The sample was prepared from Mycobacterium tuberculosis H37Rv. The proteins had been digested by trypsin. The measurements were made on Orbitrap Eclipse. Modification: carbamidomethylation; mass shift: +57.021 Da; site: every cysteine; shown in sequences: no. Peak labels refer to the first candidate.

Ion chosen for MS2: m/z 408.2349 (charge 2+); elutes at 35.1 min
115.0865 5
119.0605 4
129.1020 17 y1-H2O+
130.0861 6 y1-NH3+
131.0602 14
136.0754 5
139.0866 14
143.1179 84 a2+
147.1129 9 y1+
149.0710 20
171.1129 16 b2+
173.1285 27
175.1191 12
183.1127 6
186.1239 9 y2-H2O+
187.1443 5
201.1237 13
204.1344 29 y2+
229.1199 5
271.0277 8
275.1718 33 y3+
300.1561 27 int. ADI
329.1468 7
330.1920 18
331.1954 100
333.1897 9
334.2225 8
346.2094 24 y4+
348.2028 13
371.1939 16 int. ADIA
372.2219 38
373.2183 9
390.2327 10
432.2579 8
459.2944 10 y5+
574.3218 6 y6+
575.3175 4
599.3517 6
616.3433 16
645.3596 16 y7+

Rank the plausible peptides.
AVADIAAGK [99%]

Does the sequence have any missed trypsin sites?
There are none.

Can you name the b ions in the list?
b2.

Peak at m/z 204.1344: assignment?
m/z 204.1344 = y2+; the last 2 residues (GK), charge 1+.

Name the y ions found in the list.
y1, y2, y3, y4, y5, y6 and y7.